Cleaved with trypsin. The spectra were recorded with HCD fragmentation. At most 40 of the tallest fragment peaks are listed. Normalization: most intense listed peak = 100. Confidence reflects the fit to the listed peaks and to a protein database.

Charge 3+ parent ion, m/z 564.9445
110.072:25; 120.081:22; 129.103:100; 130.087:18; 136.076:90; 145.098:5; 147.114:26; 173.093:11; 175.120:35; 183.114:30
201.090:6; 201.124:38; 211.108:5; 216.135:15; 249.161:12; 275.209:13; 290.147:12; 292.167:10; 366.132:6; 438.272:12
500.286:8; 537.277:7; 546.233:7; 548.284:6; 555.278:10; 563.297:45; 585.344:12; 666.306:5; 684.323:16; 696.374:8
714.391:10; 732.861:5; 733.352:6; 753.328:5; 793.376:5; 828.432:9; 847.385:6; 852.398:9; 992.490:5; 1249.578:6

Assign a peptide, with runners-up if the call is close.
* EVSKEEYNEFYKK, probability 99%

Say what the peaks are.
ion	m/z
y1	147.114
y2	275.209
y3	438.272
y4	585.344
y5	714.391
y6	828.432
y9	1249.578
y11 2+	732.861
y1-H2O	129.103
y1-NH3	130.087
y5-H2O	696.374
b2-H2O	211.108
b5-H2O	555.278
b6-H2O	684.323
b7-H2O	847.385
b9-NH3 2+	546.233
a2	201.124
internal-SK	216.135
internal-YK	292.167
F immonium	120.081
Y immonium	136.076

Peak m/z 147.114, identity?
m/z 147.114 is identified as y1, representing the last residue (K), charge 1+.

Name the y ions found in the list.
y1, y2, y3, y4, y5, y6, y9 and y11.

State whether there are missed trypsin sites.
Missed sites: 2, after K4 and K12.